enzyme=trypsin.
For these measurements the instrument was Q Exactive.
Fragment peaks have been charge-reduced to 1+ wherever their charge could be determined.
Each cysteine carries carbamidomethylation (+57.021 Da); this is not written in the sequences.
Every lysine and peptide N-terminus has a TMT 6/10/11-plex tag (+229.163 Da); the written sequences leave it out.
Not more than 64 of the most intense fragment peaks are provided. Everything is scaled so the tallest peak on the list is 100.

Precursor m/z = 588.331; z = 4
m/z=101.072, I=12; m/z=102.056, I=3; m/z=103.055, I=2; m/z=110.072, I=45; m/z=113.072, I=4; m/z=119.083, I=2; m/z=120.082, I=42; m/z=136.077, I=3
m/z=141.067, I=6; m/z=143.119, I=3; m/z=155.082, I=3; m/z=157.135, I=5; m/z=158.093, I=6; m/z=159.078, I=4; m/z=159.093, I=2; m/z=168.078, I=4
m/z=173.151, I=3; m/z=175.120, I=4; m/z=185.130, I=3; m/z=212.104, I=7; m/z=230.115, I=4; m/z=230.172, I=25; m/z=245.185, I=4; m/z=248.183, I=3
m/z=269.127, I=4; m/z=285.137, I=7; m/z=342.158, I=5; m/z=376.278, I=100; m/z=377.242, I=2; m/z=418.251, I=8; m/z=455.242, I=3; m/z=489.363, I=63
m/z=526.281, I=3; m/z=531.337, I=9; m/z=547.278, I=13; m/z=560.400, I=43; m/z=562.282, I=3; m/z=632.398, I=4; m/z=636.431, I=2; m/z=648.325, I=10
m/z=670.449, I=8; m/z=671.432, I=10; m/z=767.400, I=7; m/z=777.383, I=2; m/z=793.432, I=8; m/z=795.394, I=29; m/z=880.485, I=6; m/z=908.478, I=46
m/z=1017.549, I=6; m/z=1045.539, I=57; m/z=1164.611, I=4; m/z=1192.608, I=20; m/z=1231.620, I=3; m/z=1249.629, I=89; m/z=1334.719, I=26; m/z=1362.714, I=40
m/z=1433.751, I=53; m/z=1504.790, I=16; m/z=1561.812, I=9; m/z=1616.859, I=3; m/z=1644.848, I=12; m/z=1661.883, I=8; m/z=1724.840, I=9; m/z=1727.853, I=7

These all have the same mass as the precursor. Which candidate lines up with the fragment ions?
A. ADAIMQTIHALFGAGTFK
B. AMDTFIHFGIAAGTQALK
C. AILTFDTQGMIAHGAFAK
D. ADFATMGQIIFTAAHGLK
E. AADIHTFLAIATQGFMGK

B

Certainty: confident, 99%
Peak labels:
y1 376.278
b9 1249.629
y2 489.363
b7 1045.539
b11 1433.751
b6 908.478
imm(H) 110.072
y3 560.400
imm(F) 120.082
b10 1362.714
b5 795.394
a10 1334.719
intact tag 230.172
b8 1192.608
b12 1504.790
b3 547.278
imm(Q) 101.072
b14-18 1644.848
b4 648.325
y4-17 671.432
b13 1561.812
y4-18 670.449
internal TQ-18 212.104
a5 767.400
internal HF 285.137
internal GT-18 141.067
a6 880.485
a7 1017.549
internal IA-28 157.135
internal HFG 342.158
a8 1164.611
internal GT 159.078
internal TQ 230.115
y2^2 245.185
internal IA 185.130
internal IHFG 455.242
b9-18 1231.620
b5-18 777.383